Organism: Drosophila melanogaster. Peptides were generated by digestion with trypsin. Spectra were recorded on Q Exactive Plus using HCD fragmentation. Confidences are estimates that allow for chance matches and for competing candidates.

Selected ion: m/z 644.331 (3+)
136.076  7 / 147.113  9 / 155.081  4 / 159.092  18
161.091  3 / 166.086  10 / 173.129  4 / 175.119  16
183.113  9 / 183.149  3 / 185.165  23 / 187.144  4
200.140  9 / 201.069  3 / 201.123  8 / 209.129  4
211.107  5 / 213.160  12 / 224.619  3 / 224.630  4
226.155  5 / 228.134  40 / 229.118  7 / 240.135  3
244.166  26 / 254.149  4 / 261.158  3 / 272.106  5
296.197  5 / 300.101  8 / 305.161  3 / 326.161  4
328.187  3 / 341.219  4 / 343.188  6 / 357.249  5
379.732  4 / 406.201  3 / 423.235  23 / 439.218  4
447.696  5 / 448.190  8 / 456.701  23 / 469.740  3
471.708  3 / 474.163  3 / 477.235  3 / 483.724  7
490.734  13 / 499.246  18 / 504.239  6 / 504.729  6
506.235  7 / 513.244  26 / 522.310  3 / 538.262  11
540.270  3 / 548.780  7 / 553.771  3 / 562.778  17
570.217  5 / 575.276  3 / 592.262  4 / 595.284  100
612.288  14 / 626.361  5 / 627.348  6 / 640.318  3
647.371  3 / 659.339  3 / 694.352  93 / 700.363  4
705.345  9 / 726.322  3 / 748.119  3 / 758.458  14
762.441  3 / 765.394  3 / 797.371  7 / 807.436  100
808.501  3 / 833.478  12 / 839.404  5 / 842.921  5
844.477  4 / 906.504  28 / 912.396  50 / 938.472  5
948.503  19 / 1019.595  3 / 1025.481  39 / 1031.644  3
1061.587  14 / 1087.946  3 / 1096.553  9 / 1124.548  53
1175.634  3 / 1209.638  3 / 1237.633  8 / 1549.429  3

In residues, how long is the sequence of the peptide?
Length: 17 residues.

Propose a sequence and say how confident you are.
WRGPDGQDLVIVGDTFR
Match confidence: high, 99%

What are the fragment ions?
m/z 175.119: y1+
m/z 423.235: y3+
m/z 538.262: y4+
m/z 595.284: y5+
m/z 694.352: y6+
m/z 807.436: y7+
m/z 906.504: y8+
m/z 1019.595: y9+
m/z 343.188: b2+
m/z 612.288: b5+
m/z 797.371: b7+
m/z 912.396: b8+
m/z 456.701: b8++
m/z 1025.481: b9+
m/z 513.244: b9++
m/z 1124.548: b10+
m/z 562.778: b10++
m/z 1237.633: b11+
m/z 305.161: y2-NH3+
m/z 326.161: b2-NH3+
m/z 447.696: b8-H2O++
m/z 448.190: b8-NH3++
m/z 504.239: b9-H2O++
m/z 504.729: b9-NH3++
m/z 553.771: b10-H2O++
m/z 1096.553: a10+
m/z 1209.638: a11+
m/z 155.081: GP internal
m/z 185.165: LV-CO internal
m/z 201.123: DL-CO internal
m/z 213.160: LV internal
m/z 229.118: DL internal
m/z 328.187: DLV internal
m/z 159.092: W immonium
Likely also present: LNIDAEYLIPK/2 at m/z 644.86, with y1+ 147.113, b2+ 228.134, y2+ 244.166, b3+ 341.219, y3+ 357.249, y6+ 762.441, y7+ 833.478, y8+ 948.503, y9+ 1061.587, y10+ 1175.634